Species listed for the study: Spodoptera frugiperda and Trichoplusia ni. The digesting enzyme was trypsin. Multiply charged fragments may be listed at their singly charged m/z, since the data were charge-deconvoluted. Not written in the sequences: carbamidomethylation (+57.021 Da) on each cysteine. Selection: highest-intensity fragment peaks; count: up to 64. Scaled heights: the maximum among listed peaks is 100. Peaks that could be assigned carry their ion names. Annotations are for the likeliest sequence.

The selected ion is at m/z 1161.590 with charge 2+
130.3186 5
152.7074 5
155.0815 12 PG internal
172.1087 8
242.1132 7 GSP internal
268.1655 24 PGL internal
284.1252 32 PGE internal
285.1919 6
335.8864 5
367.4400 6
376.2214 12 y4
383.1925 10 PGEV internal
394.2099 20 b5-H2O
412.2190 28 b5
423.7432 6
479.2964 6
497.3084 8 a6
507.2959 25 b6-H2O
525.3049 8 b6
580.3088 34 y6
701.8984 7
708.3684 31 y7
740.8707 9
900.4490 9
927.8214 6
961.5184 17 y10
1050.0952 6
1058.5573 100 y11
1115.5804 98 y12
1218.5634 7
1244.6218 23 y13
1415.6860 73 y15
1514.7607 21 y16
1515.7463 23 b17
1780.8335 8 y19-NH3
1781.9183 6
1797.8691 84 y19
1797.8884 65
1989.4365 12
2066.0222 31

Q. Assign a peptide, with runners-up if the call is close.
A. IGSPGLPGEVGNEGPPGVQGFTGAK
Match probability: 0.98